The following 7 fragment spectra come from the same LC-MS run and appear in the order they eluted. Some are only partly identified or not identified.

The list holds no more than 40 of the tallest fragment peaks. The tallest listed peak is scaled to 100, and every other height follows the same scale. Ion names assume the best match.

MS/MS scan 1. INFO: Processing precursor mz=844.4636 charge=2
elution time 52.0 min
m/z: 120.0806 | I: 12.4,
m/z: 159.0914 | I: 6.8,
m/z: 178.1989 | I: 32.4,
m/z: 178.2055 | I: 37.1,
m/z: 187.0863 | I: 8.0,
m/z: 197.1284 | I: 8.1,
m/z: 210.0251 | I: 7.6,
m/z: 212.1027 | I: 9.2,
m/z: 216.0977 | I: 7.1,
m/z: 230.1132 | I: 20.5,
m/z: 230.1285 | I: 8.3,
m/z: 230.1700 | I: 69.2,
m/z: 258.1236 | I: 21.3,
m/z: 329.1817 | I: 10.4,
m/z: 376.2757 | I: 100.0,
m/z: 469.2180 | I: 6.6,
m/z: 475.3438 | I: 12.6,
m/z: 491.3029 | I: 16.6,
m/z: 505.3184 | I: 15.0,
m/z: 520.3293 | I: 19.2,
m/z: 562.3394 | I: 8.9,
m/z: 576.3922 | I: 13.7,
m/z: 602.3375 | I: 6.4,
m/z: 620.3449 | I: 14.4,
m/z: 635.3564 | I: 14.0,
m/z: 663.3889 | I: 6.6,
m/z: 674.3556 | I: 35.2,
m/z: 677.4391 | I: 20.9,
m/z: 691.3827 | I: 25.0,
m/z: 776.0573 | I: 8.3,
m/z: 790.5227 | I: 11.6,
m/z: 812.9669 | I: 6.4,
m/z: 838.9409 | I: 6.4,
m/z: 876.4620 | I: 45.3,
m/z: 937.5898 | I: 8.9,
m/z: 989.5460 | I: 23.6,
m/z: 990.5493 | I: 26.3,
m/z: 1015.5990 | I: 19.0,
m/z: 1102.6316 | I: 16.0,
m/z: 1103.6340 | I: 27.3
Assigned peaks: y1 +K[TMT6plex] (376.28), y2 +D (491.30), y3 +E (620.34), y4 +A (691.38), y6 +GQ (876.46), y7 +L (989.55), y8 +L (1102.63), b2 +AW (258.12), y3-H2O (602.34), y4-NH3 (674.36), b4-H2O (469.22), a2 (230.13), internal-TQ-H2O (212.10), internal-TQ (230.11), internal-TQV (329.18), imm W (159.09), tag ion (230.17), y7 iso1 (990.55)
Best match: AWTQVLLGQAEDK[TMT6plex]
ID confidence: 99%
Calculated mass: 1686.9144 Da | Matched intensity: 60% | Source protein: Cytoplasmic dynein 1 heavy chain 1 (Dync1h1, Q9JHU4) | Taxon: Mus musculus | Observed mass: 1686.913 Da | Residues the ladder does not order: A1-W2, T3-V5, G8-Q9

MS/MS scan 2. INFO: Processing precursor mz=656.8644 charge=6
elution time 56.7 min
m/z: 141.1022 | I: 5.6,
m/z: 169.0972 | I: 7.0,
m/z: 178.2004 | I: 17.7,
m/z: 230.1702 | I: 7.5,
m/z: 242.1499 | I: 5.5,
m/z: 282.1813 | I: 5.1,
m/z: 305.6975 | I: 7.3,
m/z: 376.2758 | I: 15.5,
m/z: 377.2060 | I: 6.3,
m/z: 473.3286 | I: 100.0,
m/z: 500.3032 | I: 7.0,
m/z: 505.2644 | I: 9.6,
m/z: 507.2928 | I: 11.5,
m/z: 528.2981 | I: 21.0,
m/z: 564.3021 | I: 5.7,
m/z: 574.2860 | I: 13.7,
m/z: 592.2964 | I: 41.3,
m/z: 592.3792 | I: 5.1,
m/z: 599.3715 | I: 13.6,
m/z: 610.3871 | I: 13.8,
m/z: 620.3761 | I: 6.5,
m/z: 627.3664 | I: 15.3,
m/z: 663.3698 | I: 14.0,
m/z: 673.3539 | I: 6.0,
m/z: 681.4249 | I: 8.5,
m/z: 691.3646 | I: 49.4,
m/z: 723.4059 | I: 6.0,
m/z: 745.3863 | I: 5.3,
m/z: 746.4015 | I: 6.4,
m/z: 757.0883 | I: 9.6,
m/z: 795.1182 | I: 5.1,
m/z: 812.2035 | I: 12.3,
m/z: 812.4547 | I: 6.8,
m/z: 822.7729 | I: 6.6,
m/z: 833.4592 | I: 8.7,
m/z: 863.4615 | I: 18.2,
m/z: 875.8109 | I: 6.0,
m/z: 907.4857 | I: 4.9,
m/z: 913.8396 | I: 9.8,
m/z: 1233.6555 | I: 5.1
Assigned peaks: y1 +K[TMT6plex] (376.28), y2 +P (473.33), y3 +H (610.39), y3++ (305.70), y4 +A (681.42), y17+++ (723.41), y18+++ +T (757.09), y21+++ +QDL (875.81), b1 +[TMT6plex]-M[Oxidation] (377.21), b3 +AG (505.26), b4 +S (592.30), b5 +V (691.36), y3-H2O (592.38), b4-CH4SO (528.30), b4-H2O (574.29), b5-CH4SO (627.37), b5-H2O (673.35), a4 (564.30), a5 (663.37), internal-PA-CO (141.10), internal-PA (169.10), internal-LQ (242.15), internal-PAL (282.18), internal-PPALQ (507.29), internal-PPALQL (620.38), tag ion (230.17)
Best match: [TMT6plex]-M[Oxidation]AGSVPPALQLQDLTALEERHPDLVVEVAHPK[TMT6plex] as its M+1 isotope
ID confidence: 90%
Calculated mass: 3934.1392 Da | Matched intensity: 76% | Source protein: Aspartate dehydrogenase domain-containing protein (Aspdh, Q9DCQ2) | Taxon: Mus musculus | Observed mass: 3935.143 Da (M+1 peak) | Residues the ladder does not order: A2-G3, P6-L11, Q12-L14, A16-V28

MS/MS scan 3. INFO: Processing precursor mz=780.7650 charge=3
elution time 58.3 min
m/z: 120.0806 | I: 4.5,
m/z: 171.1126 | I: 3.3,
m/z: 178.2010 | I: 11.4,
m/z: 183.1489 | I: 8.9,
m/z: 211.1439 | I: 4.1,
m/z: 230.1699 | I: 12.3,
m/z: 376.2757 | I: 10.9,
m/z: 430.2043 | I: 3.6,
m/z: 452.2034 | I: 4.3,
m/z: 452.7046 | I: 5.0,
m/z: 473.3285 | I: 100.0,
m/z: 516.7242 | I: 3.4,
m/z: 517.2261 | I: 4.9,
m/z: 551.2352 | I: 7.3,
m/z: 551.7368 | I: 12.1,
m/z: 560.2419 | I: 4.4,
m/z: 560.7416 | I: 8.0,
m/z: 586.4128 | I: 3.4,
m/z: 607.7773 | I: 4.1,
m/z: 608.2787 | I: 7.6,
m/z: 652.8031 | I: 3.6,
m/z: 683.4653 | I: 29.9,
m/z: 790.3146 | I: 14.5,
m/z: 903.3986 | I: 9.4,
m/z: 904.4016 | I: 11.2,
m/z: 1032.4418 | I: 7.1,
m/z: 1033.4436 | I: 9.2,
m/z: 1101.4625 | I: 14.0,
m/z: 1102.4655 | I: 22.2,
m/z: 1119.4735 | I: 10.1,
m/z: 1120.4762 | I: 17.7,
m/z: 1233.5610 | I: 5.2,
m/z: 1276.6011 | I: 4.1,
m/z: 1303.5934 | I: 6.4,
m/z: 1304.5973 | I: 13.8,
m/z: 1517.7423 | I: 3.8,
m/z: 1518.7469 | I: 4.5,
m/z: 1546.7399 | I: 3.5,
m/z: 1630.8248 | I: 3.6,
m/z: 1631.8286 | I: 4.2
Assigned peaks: y1 +K[TMT6plex] (376.28), y2 +P (473.33), y3 +I (586.41), y4 +P (683.47), b4 (430.20), b7 +EC[Carbamidomethyl]A (790.31), b8 +I (903.40), b8++ (452.20), b9 +E (1032.44), b9++ (516.72), b10 +S (1119.47), b10++ (560.24), b12 +IA (1303.59), b10-H2O (1101.46), b10-H2O++ (551.24), b11-H2O++ (607.78), internal-AV (171.11), internal-IP-CO (183.15), internal-IP (211.14), tag ion (230.17), b9 iso1 (1033.44)
Best match: RGTDEC[Carbamidomethyl]AIESIAVAAIPIPK[TMT6plex]
ID confidence: 99%
Calculated mass: 2339.2722 Da | Matched intensity: 64% | Source protein: Dipeptidyl peptidase 1 (Ctsc, P97821) | Taxon: Mus musculus | Observed mass: 2339.273 Da | Residues the ladder does not order: R1-D4, E5-A7, I11-A12, V13-I16

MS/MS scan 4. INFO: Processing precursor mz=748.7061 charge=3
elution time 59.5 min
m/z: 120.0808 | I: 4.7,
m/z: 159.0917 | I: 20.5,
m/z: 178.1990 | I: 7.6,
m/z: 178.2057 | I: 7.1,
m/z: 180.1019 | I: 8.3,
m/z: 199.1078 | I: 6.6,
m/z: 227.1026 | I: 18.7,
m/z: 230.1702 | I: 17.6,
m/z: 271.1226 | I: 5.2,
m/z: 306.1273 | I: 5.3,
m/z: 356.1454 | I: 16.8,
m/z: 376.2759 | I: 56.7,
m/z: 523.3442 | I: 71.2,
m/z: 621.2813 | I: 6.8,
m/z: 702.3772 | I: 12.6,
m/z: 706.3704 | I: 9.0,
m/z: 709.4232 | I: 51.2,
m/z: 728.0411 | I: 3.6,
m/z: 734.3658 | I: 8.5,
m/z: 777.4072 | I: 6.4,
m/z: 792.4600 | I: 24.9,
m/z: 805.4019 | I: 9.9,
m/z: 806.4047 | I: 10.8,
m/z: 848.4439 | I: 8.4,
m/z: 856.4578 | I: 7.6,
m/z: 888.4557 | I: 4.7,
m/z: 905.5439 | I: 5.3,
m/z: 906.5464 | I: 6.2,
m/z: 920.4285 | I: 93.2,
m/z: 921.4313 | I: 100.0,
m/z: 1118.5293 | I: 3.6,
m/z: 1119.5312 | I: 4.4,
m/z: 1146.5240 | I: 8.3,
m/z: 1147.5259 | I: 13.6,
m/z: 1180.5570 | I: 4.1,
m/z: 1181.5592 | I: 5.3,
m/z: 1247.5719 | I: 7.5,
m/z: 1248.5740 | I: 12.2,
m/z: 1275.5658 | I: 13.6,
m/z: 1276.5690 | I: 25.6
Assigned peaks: y1 +K[TMT6plex] (376.28), y2 +F (523.34), y3 +W (709.42), y4 +M[Oxidation] (856.46), b5 (621.28), b6 +I (734.37), b7 +A (805.40), b8 +D (920.43), b10 +PE (1146.52), b11 +E (1275.57), y4-CH4SO (792.46), y5-CH4SO (905.54), b2-NH3 (271.12), a6 (706.37), a7 (777.41), a10 (1118.53), a11 (1247.57), internal-PE-CO (199.11), internal-PE (227.10), internal-PEE (356.15), imm F (120.08), imm W (159.09), tag ion (230.17), b8 iso1 (921.43), a10 iso1 (1119.53)
Best match: MREFGIADPEEIM[Oxidation]WFK[TMT6plex]
ID confidence: 99%
Calculated mass: 2243.0958 Da | Matched intensity: 81% | Observed mass: 2243.096 Da | Residues the ladder does not order: M1-G5, P9-E10

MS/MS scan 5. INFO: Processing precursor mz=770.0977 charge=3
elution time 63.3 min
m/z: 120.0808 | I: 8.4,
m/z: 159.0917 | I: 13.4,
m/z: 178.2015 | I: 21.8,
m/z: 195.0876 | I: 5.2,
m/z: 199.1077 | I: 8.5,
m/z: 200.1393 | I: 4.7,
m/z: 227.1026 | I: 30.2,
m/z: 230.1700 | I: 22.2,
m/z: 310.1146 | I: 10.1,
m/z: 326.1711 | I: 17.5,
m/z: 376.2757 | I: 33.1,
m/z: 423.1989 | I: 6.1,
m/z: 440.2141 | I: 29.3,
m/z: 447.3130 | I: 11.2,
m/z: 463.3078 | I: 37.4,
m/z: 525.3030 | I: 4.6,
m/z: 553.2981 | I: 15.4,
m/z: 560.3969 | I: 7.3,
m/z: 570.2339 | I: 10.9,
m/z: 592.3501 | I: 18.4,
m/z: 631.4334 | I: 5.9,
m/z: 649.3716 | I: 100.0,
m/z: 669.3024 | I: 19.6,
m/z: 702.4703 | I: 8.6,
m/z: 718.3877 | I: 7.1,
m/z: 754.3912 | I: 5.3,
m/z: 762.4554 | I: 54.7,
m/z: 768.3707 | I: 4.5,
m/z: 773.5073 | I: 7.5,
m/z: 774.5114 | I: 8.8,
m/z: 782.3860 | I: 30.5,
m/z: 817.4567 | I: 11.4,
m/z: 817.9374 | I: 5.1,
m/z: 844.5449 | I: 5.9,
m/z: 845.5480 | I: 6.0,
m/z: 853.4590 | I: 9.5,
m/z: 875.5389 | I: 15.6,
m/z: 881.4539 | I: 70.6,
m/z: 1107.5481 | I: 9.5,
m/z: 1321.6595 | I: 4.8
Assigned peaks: y1 +K[TMT6plex] (376.28), y2 +S (463.31), y3 +E (592.35), y4 +G (649.37), y5 +L (762.46), y6 +L (875.54), b2 +GH (195.09), b3 +D (310.11), b4 +I (423.20), b5 +M[Oxidation] (570.23), b6 +V (669.30), b7 +L (782.39), b8 +V (881.45), b10 +PE (1107.55), b7-CH4SO (718.39), b8-CH4SO (817.46), a7 (754.39), a8 (853.46), internal-PE-CO (199.11), internal-PE (227.10), internal-VPE (326.17), internal-PEVN (440.21), internal-PEVNL (553.30), tag ion (230.17)
Best match: GHDIM[Oxidation]VLVPEVNLLLGESK[TMT6plex]
ID confidence: 99%
Calculated mass: 2307.2711 Da | Matched intensity: 82% | Observed mass: 2307.271 Da | Residues the ladder does not order: G1-H2, P9-E10, V11-L13

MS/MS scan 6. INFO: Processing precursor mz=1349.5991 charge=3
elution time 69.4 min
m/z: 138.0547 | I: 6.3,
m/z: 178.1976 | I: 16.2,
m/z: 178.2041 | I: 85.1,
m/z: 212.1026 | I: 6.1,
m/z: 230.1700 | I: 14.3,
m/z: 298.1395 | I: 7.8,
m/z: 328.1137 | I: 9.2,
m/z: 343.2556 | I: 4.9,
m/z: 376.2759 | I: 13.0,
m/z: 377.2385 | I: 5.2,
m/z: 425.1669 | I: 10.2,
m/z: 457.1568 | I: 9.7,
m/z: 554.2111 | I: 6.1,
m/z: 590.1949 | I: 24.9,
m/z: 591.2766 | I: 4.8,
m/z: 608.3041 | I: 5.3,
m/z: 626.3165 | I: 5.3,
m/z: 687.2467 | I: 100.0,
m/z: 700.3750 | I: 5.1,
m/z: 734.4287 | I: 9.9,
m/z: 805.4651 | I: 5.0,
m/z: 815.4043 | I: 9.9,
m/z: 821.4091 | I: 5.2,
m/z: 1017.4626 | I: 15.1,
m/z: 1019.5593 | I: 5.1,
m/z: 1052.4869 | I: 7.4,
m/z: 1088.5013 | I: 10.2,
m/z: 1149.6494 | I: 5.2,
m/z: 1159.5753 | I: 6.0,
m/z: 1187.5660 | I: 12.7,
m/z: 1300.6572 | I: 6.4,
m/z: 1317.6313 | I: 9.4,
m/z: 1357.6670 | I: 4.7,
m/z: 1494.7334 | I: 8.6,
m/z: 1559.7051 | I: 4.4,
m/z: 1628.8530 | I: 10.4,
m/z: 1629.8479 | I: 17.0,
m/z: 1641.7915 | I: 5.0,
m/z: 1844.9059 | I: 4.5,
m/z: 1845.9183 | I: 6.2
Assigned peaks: y5 (590.19), y6 +P (687.25), b1 +[TMT6plex]-F (377.24), b3 +WH (700.38), b4 +D (815.40), b6 +SD (1017.46), b7 +A (1088.50), b8 +V (1187.57), b9 +L (1300.66), b10 +G (1357.67), b11 +H (1494.73), b12 +F (1641.79), b12++ (821.41), b16++ (1052.49), a8 (1159.58), internal-PDD (328.11), internal-PPDD (425.17), internal-PDDE (457.16), internal-PPDDE (554.21), tag ion (230.17)
Best match: [TMT6plex]-FWHDSDAVLGHFSYPDPSQWTDEELGIPPDDED as its M+1 isotope
ID confidence: 80%
Alternative assignments: [TMT6plex]-FWHDSDAVLGHFSYPDPSQ[Deamidated]WTDEELGIPPDDED [10%]
Source protein: NADH dehydrogenase [ubiquinone] 1 beta subcomplex subunit 2, mitochondrial (Ndufb2, Q9CPU2) | Taxon: Mus musculus | Observed mass: 4045.775 Da (M+1 peak)

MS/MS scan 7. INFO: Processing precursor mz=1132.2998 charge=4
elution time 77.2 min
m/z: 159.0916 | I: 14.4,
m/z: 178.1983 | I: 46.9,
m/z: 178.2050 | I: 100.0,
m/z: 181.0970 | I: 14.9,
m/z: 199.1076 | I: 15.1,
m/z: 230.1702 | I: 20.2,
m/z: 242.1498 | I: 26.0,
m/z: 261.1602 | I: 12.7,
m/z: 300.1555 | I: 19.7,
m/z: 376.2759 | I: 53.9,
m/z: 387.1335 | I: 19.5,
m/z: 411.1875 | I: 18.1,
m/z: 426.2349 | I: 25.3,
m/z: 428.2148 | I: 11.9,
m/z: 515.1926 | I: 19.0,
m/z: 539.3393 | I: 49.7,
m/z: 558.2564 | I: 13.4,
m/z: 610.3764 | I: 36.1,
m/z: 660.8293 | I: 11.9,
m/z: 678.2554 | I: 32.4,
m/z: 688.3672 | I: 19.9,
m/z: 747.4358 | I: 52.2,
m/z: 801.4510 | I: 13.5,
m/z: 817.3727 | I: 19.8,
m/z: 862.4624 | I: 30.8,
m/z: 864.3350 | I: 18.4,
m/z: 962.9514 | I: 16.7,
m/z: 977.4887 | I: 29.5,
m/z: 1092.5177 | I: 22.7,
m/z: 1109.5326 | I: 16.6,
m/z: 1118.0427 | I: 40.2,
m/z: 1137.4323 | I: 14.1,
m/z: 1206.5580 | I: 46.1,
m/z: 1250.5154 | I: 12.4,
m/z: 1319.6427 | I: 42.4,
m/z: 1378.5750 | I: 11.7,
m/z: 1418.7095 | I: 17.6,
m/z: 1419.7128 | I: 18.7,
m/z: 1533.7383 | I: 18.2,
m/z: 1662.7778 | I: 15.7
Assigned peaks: y1 +K[TMT6plex] (376.28), y2 +Y (539.34), y3 +A (610.38), y4 +H (747.44), y5 +D (862.46), y6 +D (977.49), y7 +D (1092.52), y8 +N (1206.56), y9 +L (1319.64), y10 +V (1418.71), y11 +D (1533.74), y12 +E (1662.78), y17++ (1118.04), b2 +LQ (242.15), b4 +GE (428.21), b6 +LF (688.37), b7 +L (801.45), y17-NH3++ (1109.53), b4-NH3 (411.19), internal-PT-H2O (181.10), internal-PT (199.11), internal-LF (261.16), internal-GEL (300.16), internal-PEC[Carbamidomethyl] (387.13), internal-PTLN (426.23), internal-PEC[Carbamidomethyl]Q (515.19), internal-PEC[Carbamidomethyl]QY (678.26), internal-PEC[Carbamidomethyl]QYW (864.34), imm W (159.09), tag ion (230.17), y10 iso1 (1419.71)
Best match: LQGELFLPEC[Carbamidomethyl]QYWGSELQLPTLNFEDVLNDDDHAYK[TMT6plex]
ID confidence: 90%
Calculated mass: 4525.1627 Da | Matched intensity: 76% | Source protein: Gamma-butyrobetaine dioxygenase (Bbox1, Q924Y0) | Taxon: Mus musculus | Observed mass: 4525.170 Da | Residues the ladder does not order: L1-Q2, G3-E4, L5-F6, P8-L19, P20-F24

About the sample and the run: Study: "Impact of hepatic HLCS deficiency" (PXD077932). The biological material was derived from Mus musculus. Conditions of this sample: run type: fraction series; material: liver; genotype: Hlcs floxed; time: 24 h fasted; tmt mix: eGFP-injected control and iCre-injected Hlcs liver knockout; fraction: 2. Digestion of the proteins employed trypsin. Peptides were fragmented with HCD and the spectra were recorded on Orbitrap Fusion Lumos.